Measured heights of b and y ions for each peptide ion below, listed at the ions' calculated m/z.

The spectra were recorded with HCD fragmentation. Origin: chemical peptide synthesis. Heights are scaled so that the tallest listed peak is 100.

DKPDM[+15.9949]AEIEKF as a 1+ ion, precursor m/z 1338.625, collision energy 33
244.129 ... 21 (b2)
294.181 ... 36 (y2)
423.224 ... 24 (y3)
456.209 ... 38 (b4)
536.308 ... 25 (y4)
665.350 ... 35 (y5)
674.281 ... 29 (b6)
736.388 ... 44 (y6)
803.324 ... 100 (b7)
883.423 ... 64 (y7)
916.408 ... 68 (b8)
1045.451 ... 64 (b9)
1095.503 ... 92 (y9)
1173.546 ... 50 (b10)
1223.598 ... 38 (y10)

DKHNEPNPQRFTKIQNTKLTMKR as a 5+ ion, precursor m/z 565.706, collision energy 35
175.119 ... 100 (y1)
217.631 ... 3 (y3²⁺)
244.129 ... 15 (b2)
248.119 ... 4 (b4²⁺)
268.155 ... 5 (y4²⁺)
303.214 ... 16 (y2)
312.640 ... 7 (b5²⁺)
324.697 ... 8 (y5²⁺)
361.167 ... 7 (b6²⁺)
388.744 ... 3 (y6²⁺)
418.188 ... 7 (b7²⁺)
434.254 ... 24 (y3)
439.268 ... 7 (y7²⁺)
495.231 ... 11 (b4)
535.302 ... 73 (y4)
560.319 ... 25 (y9²⁺)
616.861 ... 10 (y10²⁺)
648.386 ... 56 (y5)
664.051 ... 61 (y16³⁺)
682.329 ... 14 (b11²⁺)
702.065 ... 9 (y17³⁺)
734.416 ... 25 (y18³⁺)
776.481 ... 15 (y6)
877.529 ... 8 (y7)
991.572 ... 6 (y8)

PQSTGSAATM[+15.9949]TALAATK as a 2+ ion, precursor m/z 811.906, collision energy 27
147.113 ... 9 (y1)
226.119 ... 100 (b2)
248.160 ... 18 (y2)
313.151 ... 31 (b3)
319.198 ... 18 (y3)
390.235 ... 22 (y4)
414.198 ... 12 (b4)
471.220 ... 3 (b5)
503.319 ... 11 (y5)
558.252 ... 8 (b6)
574.356 ... 6 (y6)
629.289 ... 11 (b7)
675.404 ... 8 (y7)
699.351 ... 3 (y15²⁺)
700.326 ... 10 (b8)
763.380 ... 10 (y16²⁺)
822.439 ... 5 (y8)
923.487 ... 22 (y9)
948.409 ... 3 (b10)
994.524 ... 27 (y10)
1049.457 ... 3 (b11)
1065.561 ... 16 (y11)
1120.494 ... 4 (b12)
1152.593 ... 13 (y12)
1209.614 ... 25 (y13)
1233.578 ... 5 (b13)
1304.615 ... 7 (b14)
1310.662 ... 17 (y14)
1375.652 ... 4 (b15)
1397.694 ... 60 (y15)

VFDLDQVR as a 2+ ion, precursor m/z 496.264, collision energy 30
175.119 ... 5 (y1)
247.144 ... 12 (b2)
274.187 ... 2 (y2)
315.682 ... 1 (y5²⁺)
362.171 ... 10 (b3)
402.246 ... 12 (y3)
446.730 ... 2 (y7²⁺)
475.255 ... 1 (b4)
517.273 ... 16 (y4)
590.282 ... 1 (b5)
630.357 ... 27 (y5)
745.384 ... 100 (y6)
892.452 ... 33 (y7)

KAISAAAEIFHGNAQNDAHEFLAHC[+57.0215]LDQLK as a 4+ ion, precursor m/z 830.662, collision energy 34
147.113 ... 63 (y1)
200.139 ... 59 (b2)
260.197 ... 46 (y2)
313.223 ... 47 (b3)
388.255 ... 33 (y3)
400.255 ... 11 (b4)
457.232 ... 17 (y7²⁺)
471.293 ... 21 (b5)
503.282 ... 51 (y4)
542.330 ... 26 (b6)
570.314 ... 14 (b11²⁺)
598.825 ... 12 (b12²⁺)
613.367 ... 24 (b7)
616.366 ... 23 (y5)
622.826 ... 16 (y10²⁺)
649.654 ... 18 (b19³⁺)
655.846 ... 14 (b13²⁺)
691.365 ... 24 (b14²⁺)
692.668 ... 23 (b20³⁺)
742.409 ... 60 (b8)
755.877 ... 14 (y12²⁺)
773.363 ... 35 (y20³⁺)
776.397 ... 79 (y6)
779.385 ... 17 (b22³⁺)
791.396 ... 41 (y13²⁺)
812.416 ... 16 (b16²⁺)
822.385 ... 26 (y21³⁺)
855.493 ... 48 (b9)
869.929 ... 23 (b17²⁺)
905.448 ... 42 (b18²⁺)
905.931 ... 32 (y15²⁺)
913.456 ... 100 (y7)
950.452 ... 24 (y25³⁺)
984.493 ... 92 (y8)
1002.562 ... 48 (b10)
1062.500 ... 23 (y18²⁺)
1064.516 ... 14 (y29³⁺)
1091.011 ... 67 (y19²⁺)
1097.577 ... 51 (y9)
1112.032 ... 12 (b21²⁺)
1159.540 ... 48 (y20²⁺)
1233.074 ... 25 (y21²⁺)
1244.646 ... 51 (y10)
1373.688 ... 27 (y11)
1510.747 ... 14 (y12)

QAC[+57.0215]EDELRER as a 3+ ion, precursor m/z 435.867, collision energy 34
175.119 ... 36 (y1)
200.103 ... 6 (b2)
230.635 ... 3 (y3²⁺)
287.177 ... 78 (y4²⁺)
304.162 ... 16 (y2)
351.698 ... 88 (y5²⁺)
409.212 ... 62 (y6²⁺)
460.263 ... 2 (y3)
473.733 ... 80 (y7²⁺)
501.719 ... 1 (b8²⁺)
553.748 ... 100 (y8²⁺)
566.240 ... 5 (b9²⁺)
573.347 ... 2 (y4)
589.267 ... 33 (y9²⁺)
702.389 ... 2 (y5)
817.416 ... 2 (y6)